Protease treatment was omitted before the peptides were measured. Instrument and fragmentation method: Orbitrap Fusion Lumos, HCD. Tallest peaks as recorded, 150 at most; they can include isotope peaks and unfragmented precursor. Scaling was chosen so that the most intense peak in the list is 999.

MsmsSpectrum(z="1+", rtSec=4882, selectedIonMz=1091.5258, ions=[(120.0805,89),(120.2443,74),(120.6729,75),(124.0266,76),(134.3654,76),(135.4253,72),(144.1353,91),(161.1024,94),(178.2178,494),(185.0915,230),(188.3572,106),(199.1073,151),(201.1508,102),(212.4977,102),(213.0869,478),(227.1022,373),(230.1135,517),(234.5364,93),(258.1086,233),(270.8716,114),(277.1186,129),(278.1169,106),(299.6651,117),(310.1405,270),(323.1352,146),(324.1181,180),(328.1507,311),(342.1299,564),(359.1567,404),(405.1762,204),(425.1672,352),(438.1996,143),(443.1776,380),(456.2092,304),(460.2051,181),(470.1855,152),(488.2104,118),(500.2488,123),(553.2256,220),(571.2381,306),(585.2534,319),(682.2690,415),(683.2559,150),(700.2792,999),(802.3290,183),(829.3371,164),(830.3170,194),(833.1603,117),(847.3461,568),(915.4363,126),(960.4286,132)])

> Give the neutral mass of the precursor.
1090.519 Da, from (m/z − 1.00728) × 1.

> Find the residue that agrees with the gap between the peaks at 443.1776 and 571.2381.
The peaks are 128.0605 apart, matching glutamine (Q) with residue mass 128.0586.

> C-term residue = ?
Leucine or isoleucine (L/I).

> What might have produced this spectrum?
DPETQEFIL
Match confidence: very high
Competing matches: -

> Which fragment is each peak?
700.2792 b6 | 847.3461 b7 | 342.1299 b3 | 230.1135 int TQ | 213.0869 b2 | 682.2690 b6-18 | 359.1567 int ETQ | 443.1776 b4 | 227.1022 int PE | 425.1672 b4-18 | 585.2534 int PETQE | 328.1507 int PET | 571.2381 b5 | 456.2092 int PETQ | 310.1405 int PET-18 | 258.1086 int QE | 185.0915 a2 | 553.2256 b5-18 | 405.1762 int QEF | 830.3170 b7-17 | 829.3371 b7-18 | 199.1073 int PE-28 | 683.2559 b6-17 | 960.4286 b8 | 277.1186 int EF | 120.0805 imm F